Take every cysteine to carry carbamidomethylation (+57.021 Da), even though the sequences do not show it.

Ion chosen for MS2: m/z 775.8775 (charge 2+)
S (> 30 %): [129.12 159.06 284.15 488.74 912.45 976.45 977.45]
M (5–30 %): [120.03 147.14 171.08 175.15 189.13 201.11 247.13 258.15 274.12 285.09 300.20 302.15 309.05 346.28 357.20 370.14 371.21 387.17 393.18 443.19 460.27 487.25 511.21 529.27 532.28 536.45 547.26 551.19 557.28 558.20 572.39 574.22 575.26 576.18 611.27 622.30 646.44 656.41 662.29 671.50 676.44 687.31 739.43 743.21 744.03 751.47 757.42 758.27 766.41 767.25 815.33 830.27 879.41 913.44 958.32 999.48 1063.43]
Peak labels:
mz,ion
129.12,y1-18
147.14,y1
159.06,imm. W
171.08,b2-18
189.13,b2
274.12,a3
284.15,b3-18
302.15,b3
393.18,y3
460.27,a4
488.74,y10^2+
532.28,y11^2+
547.26,a5
551.19,y5
557.28,b5-18
575.26,b5
576.18,b5 M+1
622.30,y6
751.47,y7
879.41,y9
976.45,y10
977.45,y10 M+1
1063.43,y11
Proposed sequence: TSLWSPGAEAGTM(+15.99)VK
Probability correct: 0.99
Modified residues: oxidation on M13
Molecular formula: C67H107N17O23S
Monoisotopic mass: 1549.7446 Da
Error: -2.7 ppm
Intensity explained: 56%
Bond coverage: 10 of 14
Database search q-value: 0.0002
From protein: Dead end protein homolog 1 (Dnd1, Q6VY05)
Protein's organism: Mus musculus
Neutral mass: 1549.740 Da

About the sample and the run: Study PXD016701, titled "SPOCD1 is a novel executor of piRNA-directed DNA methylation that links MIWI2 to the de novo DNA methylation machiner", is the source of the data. organism=Mus musculus. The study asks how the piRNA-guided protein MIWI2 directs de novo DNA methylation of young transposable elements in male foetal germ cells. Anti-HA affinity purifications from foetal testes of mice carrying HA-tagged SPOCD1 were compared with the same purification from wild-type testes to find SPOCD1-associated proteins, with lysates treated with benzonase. Experimental condition: material: foetal testis; time: embryonic day 16.5; genotype: wild type; treatment: benzonase; extract: anti-HA immunoprecipitation. Proteolysis: trypsin. The measurements used Orbitrap Fusion Lumos as the mass spectrometer and HCD for fragmentation. Expect fragment mass errors of up to 0.5 m/z.